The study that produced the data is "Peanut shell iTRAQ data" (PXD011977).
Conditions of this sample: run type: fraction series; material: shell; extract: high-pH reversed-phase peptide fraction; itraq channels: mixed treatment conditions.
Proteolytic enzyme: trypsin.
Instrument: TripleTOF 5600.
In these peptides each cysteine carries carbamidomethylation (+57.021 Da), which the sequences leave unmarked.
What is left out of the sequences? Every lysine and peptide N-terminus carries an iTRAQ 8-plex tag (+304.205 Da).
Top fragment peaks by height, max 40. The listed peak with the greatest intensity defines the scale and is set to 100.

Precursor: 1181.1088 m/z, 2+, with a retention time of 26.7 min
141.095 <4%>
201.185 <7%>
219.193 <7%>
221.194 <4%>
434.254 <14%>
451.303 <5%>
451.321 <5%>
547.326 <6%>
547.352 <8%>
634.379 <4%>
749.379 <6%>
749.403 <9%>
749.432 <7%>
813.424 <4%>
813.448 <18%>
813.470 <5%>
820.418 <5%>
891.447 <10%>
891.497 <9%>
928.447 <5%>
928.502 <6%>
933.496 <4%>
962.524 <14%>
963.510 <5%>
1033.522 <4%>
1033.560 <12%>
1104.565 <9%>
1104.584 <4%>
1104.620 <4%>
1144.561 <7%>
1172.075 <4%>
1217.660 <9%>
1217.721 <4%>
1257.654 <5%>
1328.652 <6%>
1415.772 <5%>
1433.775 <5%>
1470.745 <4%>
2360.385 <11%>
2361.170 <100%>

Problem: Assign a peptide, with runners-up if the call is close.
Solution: ELSDAAAAALSEN[Deamidated]GSSMK (confident)

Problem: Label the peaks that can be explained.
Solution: {"434.254": "b1", "451.321": "y1", "547.352": "b2", "634.379": "b3", "749.403": "b4", "813.448": "y5", "962.524": "b7", "1033.560": "b8", "1104.584": "b9", "1144.561": "y8", "1217.660": "b10", "1257.654": "y9", "1328.652": "y10", "1433.775": "b12", "1470.745": "y12"}

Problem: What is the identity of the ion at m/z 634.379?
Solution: The peak at m/z 634.379 is b3: the first 3 residues (ELS), charge 1+.

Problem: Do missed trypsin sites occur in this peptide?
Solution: No missed cleavages.